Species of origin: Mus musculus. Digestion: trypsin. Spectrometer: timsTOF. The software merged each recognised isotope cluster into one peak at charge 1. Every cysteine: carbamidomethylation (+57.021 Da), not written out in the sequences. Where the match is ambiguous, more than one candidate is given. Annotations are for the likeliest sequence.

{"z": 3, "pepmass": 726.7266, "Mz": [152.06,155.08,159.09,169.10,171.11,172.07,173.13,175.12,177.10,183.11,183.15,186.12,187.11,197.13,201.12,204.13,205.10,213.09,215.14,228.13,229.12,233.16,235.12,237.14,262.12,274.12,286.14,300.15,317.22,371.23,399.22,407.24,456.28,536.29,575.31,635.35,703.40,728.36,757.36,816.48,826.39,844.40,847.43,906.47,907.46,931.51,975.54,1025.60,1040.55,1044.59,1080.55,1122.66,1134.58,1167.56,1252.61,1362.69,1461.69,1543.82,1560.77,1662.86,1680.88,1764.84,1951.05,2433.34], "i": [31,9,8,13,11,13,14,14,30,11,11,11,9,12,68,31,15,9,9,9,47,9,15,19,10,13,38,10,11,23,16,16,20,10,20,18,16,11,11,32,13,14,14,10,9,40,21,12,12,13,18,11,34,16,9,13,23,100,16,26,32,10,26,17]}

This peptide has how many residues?
Residue count: 20.

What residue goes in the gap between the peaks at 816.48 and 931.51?
The gap is 115.03, which matches aspartate (D), residue mass 115.03.

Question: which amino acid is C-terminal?
K = lysine.

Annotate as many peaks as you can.
171.11 [internal-GI], 186.12 [y2-H2O], 187.11 [y2-NH3], 201.12 [a2], 204.13 [y2], 229.12 [b2], 235.12 [internal-HP], 237.14 [internal-VH], 286.14 [b3], 300.15 [internal-EGI], 317.22 [y3], 371.23 [a4], 399.22 [b4], 407.24 [internal-GIVH], 575.31 [y5], 635.35 [b6], 703.40 [y6], 816.48 [y7], 931.51 [y8], 975.54 [y18 2+], 1044.59 [y9], 1134.58 [b11], 1362.69 [b13], 1543.82 [y14], 1662.86 [y15-H2O], 1680.88 [y15]

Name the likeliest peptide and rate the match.
VEGIVHPTTAEIDLKEEIGK (confident)

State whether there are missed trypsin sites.
1; cleavage was missed after K15.

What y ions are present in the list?
y2, y3, y5, y6, y7, y8, y9, y14, y15 and y18.

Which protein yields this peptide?
Core histone macro-H2A.2 (Macroh2a2, Q8CCK0), residues 212 to 231 (not unique: other genes encoding it, 1).

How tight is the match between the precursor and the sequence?
The computed m/z is 726.7266; the error is therefore 0.0 ppm.